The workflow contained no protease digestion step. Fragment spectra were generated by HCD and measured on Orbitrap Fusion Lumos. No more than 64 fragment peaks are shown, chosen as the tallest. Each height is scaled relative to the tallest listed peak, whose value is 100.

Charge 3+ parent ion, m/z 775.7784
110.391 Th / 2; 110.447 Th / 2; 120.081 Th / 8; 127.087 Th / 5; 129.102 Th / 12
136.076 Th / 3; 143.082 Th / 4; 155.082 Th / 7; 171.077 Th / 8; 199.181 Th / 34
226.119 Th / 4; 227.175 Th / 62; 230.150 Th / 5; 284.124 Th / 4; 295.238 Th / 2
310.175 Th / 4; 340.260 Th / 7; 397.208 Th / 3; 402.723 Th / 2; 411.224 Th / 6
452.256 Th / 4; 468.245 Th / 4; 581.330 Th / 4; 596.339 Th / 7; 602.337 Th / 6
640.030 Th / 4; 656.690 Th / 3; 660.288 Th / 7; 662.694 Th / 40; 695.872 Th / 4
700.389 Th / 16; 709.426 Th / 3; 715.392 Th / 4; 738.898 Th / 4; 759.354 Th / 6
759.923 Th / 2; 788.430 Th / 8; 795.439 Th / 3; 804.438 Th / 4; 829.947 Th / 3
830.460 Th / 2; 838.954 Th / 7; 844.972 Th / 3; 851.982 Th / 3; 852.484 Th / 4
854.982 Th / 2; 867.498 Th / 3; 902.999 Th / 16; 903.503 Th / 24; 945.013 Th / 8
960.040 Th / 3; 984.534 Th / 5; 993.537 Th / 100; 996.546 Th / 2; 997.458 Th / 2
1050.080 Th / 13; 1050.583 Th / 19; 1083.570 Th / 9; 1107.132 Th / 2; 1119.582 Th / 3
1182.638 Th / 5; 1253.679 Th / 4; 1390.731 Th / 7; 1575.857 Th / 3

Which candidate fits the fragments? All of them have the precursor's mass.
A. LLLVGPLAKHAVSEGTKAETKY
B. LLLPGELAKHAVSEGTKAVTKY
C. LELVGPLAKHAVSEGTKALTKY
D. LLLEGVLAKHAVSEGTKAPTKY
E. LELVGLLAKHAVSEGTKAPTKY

Option B. How many b and y ions does each candidate match? 6 for A, 19 for B, 2 for C, 6 for D and 2 for E.

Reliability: 99%
Fragment annotation: 127.087 -> int. PG-CO, 136.076 -> immonium Y, 155.082 -> int. PG, 199.181 -> a2, 227.175 -> b2, 230.150 -> int. TK, 284.124 -> int. PGE, 310.175 -> y2, 340.260 -> b3, 397.208 -> int. LPGE, 411.224 -> y3, 468.245 -> int. PGELA, 581.330 -> y5, 596.339 -> int. PGELAK, 662.694 -> y19+++, 695.872 -> y13++, 700.389 -> y20+++, 709.426 -> y6, 759.923 -> y14++, 795.439 -> y15++, 851.982 -> y16++, 852.484 -> y16++ isotope, 867.498 -> y8, 945.013 -> y18++, 984.534 -> y19-H2O++, 993.537 -> y19++, 996.546 -> y9, 1050.080 -> y20++, 1050.583 -> y20++ isotope, 1083.570 -> y10, 1182.638 -> y11, 1253.679 -> y12, 1390.731 -> y13